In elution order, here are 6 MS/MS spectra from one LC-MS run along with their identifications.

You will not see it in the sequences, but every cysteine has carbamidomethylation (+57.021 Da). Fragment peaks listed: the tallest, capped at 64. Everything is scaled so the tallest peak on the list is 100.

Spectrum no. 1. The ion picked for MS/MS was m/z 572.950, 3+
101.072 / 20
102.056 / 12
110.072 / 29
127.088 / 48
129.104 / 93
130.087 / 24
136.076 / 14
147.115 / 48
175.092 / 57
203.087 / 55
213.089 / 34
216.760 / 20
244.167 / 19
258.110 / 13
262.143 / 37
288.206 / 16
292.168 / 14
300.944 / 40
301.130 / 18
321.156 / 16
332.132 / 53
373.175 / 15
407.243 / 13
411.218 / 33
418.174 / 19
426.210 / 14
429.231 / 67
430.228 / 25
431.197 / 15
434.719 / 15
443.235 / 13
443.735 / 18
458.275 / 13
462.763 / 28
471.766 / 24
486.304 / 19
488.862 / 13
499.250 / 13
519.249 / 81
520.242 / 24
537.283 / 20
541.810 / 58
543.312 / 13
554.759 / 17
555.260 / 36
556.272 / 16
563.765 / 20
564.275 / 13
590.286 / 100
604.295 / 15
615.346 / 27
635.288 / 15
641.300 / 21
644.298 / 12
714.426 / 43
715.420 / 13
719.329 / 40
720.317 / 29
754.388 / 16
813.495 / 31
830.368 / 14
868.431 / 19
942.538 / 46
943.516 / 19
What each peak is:
- 101.072: imm. Q
- 102.056: imm. E
- 110.072: imm. H
- 129.104: y1-H2O
- 130.087: y1-NH3
- 136.076: imm. Y
- 147.115: y1
- 258.110: internal EAG
- 262.143: y2
- 292.168: b2
- 321.156: b5²⁺
- 373.175: y3-H2O
- 411.218: b3-H2O
- 426.210: b7-NH3²⁺
- 429.231: b3
- 434.719: b7²⁺
- 519.249: y5
- 554.759: b9-NH3²⁺
- 555.260: b9-NH3²⁺ M+1
- 590.286: y6
- 635.288: y12-NH3²⁺
- 641.300: b5
- 719.329: y7
- 754.388: b6
- 830.368: y8-NH3
- 868.431: b7
Top hit: KYHPDINQEAGAEDK as its M+2 isotope
Probability correct: 0.95
Runners-up: nothing close
Modified residues: none | Formula: C73H111N21O27 | Calculated mass: 1713.7958 Da | Matched intensity: 46% | Observed mass: 1715.828 Da (M+2 peak)

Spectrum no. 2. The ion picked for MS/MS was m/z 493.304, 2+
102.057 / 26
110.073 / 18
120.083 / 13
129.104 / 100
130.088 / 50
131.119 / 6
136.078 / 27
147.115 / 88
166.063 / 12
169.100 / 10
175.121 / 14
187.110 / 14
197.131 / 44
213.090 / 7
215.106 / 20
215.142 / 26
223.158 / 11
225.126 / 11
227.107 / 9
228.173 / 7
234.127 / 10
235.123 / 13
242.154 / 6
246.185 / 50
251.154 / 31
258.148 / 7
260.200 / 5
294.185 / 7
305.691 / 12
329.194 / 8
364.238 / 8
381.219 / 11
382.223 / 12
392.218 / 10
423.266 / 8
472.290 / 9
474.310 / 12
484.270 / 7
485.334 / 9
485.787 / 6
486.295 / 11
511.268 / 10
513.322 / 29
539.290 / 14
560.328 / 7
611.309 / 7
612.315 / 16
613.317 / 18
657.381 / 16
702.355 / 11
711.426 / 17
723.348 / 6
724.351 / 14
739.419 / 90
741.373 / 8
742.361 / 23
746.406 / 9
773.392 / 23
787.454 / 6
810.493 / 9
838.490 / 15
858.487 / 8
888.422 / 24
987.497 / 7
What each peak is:
- 102.057: imm. E
- 129.104: y1-H2O
- 130.088: y1-NH3
- 147.115: y1
- 228.173: y2-H2O
- 246.185: y2
- 305.691: b6²⁺
- 382.223: b4-H2O
- 513.322: b5
- 711.426: a7
- 739.419: b7
- 810.493: a8
- 838.490: b8
Top hit: GRVSIPEVK as its M+1 isotope
Probability correct: 0.95
Runners-up: nothing close
Modified residues: none | Formula: C43H77N13O13 | Calculated mass: 983.5764 Da | Matched intensity: 44% | Observed mass: 984.593 Da (M+1 peak)

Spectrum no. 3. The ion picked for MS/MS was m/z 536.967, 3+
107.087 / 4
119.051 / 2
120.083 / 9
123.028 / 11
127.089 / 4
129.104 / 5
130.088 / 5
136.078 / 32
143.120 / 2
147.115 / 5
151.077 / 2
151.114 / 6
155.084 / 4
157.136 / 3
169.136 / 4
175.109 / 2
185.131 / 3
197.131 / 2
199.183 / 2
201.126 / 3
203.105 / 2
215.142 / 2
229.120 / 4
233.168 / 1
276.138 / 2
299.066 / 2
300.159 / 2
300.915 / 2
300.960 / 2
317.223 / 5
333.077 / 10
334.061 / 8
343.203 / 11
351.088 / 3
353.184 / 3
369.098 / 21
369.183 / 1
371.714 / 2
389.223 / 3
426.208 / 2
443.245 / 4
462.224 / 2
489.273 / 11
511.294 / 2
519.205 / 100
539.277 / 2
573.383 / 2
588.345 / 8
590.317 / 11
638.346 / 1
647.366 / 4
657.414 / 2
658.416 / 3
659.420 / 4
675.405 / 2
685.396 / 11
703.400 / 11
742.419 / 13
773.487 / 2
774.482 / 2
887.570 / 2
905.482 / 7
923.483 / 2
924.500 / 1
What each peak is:
- 120.083: imm. F
- 129.104: y1-H2O
- 130.088: y1-NH3
- 136.078: imm. Y
- 147.115: y1
- 317.223: y3
- 343.203: y7²⁺
- 369.183: internal PVGD
- 371.714: y8²⁺
- 389.223: internal QFL
- 443.245: b3
- 489.273: y5
- 588.345: y6
- 590.317: b4
- 638.346: y12-H2O²⁺
- 675.405: a5
- 685.396: y7
- 703.400: b5
- 742.419: y8
- 905.482: y9
- 923.483: b7
Top hit: KWQFLYGPVGDGIK as its M+1 isotope
Probability correct: 0.99
Runners-up: nothing close
Modified residues: none | Formula: C78H114N18O19 | Calculated mass: 1606.8508 Da | Matched intensity: 40% | Observed mass: 1607.879 Da (M+1 peak)

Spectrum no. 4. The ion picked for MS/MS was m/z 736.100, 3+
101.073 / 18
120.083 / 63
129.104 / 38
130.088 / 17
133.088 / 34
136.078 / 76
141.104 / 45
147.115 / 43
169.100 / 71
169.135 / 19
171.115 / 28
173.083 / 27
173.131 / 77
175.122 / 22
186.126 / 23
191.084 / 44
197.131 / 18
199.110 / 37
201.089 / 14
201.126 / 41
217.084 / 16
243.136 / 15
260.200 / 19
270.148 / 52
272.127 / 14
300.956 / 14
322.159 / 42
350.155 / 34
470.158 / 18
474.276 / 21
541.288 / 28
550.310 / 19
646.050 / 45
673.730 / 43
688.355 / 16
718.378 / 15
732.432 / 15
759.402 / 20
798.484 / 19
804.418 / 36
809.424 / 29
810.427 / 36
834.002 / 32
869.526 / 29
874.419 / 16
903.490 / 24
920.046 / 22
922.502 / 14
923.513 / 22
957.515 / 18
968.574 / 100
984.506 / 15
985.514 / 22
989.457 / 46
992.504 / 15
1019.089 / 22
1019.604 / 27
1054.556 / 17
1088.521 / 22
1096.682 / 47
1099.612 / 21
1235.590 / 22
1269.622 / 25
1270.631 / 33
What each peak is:
- 129.104: y1-H2O
- 130.088: y1-NH3
- 141.104: a2
- 147.115: y1
- 169.100: b2
- 260.200: y2
- 270.148: b3
- 272.127: internal AAE
- 646.050: y18³⁺
- 798.484: y14²⁺
- 834.002: y15²⁺
- 869.526: y16²⁺
- 920.046: y17²⁺
- 968.574: y18²⁺
- 1019.089: y19²⁺
- 1096.682: y9
Top hit: APTPTAAAELSVPLLRDEILK as its M+1 isotope
Probability correct: 0.90
Runners-up: nothing close
Modified residues: none | Formula: C99H169N25O31 | Calculated mass: 2204.2416 Da | Matched intensity: 32% | Observed mass: 2205.278 Da (M+1 peak)

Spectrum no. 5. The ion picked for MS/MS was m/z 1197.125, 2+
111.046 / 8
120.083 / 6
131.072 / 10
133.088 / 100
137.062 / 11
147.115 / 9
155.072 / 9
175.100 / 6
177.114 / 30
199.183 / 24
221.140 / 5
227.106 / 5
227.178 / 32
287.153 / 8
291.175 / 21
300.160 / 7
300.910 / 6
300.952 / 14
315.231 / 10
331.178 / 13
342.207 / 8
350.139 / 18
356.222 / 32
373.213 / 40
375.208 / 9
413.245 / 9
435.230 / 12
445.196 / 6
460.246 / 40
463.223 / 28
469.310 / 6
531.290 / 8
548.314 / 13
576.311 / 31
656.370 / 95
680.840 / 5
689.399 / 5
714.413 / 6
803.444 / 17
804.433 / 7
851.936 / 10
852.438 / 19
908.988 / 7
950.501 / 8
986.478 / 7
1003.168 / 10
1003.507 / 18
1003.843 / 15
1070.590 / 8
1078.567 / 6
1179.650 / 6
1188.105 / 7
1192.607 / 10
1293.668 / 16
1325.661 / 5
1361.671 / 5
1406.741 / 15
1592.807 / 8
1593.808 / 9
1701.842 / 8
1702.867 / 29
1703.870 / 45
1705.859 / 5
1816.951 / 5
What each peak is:
- 120.083: imm. F
- 147.115: y1
- 199.183: a2
- 227.178: b2
- 300.160: internal GEL
- 356.222: b3
- 373.213: y3
- 445.196: internal ELSD
- 460.246: y4
- 469.310: b4
- 656.370: y6
- 803.444: y7
- 852.438: y15-H2O²⁺
- 950.501: y8
- 986.478: b9
- 1078.567: y9
- 1188.105: precursor-NH3²⁺
- 1192.607: y10
- 1293.668: y11
- 1406.741: y12
- 1592.807: y14
- 1593.808: y14 M+1
- 1703.870: y15-H2O
Top hit: LIELSDEGELTNQFFPVSPEK as its M+1 isotope
Probability correct: 0.99
Runners-up: nothing close
Modified residues: none | Formula: C108H166N24O37 | Calculated mass: 2391.1846 Da | Matched intensity: 46% | Observed mass: 2392.235 Da (M+1 peak)

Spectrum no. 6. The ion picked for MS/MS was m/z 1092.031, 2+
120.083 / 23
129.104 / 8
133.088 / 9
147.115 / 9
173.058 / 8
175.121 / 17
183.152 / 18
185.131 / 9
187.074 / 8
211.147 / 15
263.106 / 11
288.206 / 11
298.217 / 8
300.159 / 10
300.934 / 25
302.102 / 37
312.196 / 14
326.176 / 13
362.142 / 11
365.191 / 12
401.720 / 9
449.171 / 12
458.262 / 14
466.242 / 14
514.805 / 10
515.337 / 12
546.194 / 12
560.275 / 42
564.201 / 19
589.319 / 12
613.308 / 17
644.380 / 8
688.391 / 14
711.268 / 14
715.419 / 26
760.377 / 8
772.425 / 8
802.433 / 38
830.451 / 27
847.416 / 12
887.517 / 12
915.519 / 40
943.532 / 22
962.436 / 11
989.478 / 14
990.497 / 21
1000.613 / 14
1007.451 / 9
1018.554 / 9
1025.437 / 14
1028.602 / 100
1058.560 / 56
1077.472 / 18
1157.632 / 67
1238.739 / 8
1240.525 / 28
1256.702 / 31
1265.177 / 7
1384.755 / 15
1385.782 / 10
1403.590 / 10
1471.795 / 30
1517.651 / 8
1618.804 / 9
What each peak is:
- 120.083: imm. F
- 173.058: b2
- 175.121: y1
- 288.206: y2
- 300.159: internal LDA
- 302.102: b3
- 449.171: b4
- 515.337: y4
- 546.194: b5-H2O
- 564.201: b5
- 644.380: y5
- 711.268: b6
- 715.419: y6
- 830.451: y7
- 943.532: y8
- 1025.437: b9
- 1058.560: y9
- 1157.632: y10
- 1256.702: y11
- 1384.755: y12
- 1471.795: y13
Top hit: DGEFDFSQVVDLDAENIIR as its M+1 isotope
Probability correct: 0.99
Runners-up: nothing close
Modified residues: none | Formula: C95H144N24O35 | Calculated mass: 2181.0226 Da | Matched intensity: 41% | Observed mass: 2182.047 Da (M+1 peak)

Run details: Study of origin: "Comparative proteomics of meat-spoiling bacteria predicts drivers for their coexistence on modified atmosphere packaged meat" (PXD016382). The sample: material: bacterial cells; medium: meat simulation medium; time: exponential growth phase. Cleavage enzyme: trypsin. Acquired on Q Exactive HF-X with HCD.